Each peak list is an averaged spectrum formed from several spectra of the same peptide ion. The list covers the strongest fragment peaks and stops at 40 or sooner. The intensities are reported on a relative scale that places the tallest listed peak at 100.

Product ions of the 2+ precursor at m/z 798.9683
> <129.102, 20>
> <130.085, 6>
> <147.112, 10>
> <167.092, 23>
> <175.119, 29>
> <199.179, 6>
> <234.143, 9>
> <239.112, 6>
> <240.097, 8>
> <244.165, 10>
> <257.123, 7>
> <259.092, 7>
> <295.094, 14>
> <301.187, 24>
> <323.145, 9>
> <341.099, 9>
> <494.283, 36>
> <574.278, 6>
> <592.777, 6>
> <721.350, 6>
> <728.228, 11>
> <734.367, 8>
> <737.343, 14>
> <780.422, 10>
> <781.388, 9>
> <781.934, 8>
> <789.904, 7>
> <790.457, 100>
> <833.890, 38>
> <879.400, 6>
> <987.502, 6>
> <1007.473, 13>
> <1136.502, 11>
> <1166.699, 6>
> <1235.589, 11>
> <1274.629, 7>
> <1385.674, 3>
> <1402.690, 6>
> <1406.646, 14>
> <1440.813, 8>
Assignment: RKAQLLSQIQQQR (confidence 0.90)
Modifications: none | Chemical formula: C67H121N25O20 | Calculated monoisotopic mass: 1595.9220 Da | Bond coverage: 3 of 12 | Source protein: Uncharacterized protein YqjK (yqjK, Q47710) | Residues: 10-22 | Species: Escherichia coli | Order not shown by the fragments: K2-Q10
Labelled peaks: 175.119 y1, 790.457 p-NH3^2, 1166.699 b10, 1440.813 y12

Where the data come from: Sample species: Escherichia coli. Fragmentation = HCD.